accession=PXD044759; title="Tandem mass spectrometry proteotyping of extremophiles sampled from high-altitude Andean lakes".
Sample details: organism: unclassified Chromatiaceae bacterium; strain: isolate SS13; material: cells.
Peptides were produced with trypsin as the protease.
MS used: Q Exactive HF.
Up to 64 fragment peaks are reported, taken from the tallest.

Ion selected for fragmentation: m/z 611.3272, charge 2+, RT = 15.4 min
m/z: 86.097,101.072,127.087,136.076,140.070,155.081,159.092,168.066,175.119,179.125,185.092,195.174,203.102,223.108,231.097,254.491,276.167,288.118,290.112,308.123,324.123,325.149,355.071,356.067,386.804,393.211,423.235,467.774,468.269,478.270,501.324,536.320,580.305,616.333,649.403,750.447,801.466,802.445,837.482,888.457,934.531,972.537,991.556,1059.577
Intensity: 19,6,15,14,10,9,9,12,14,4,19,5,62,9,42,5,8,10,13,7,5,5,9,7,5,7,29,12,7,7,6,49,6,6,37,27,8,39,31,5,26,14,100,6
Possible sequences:
#1 TEGPSTLIFTR 99%
Elemental formula: C54H88N14O18
Calculated monoisotopic mass: 1220.6401 Da
Error: -0.2 ppm
Matched intensity: 68%
Bonds covered: 9 of 10
Observed mass: 1220.640 Da
Stretches of unproven order: T1-E2
Fragment annotation: 86.097 [imm. L/I]; 127.087 [internal-GP-CO]; 155.081 [internal-GP]; 175.119 [y_1]; 185.092 [internal-PS]; 203.102 [a_2]; 231.097 [b_2]; 276.167 [y_2]; 288.118 [b_3]; 423.235 [y_3]; 467.774 [y_8^2+]; 536.320 [y_4]; 649.403 [y_5]; 750.447 [y_6]; 837.482 [y_7]; 934.531 [y_8]; 991.556 [y_9]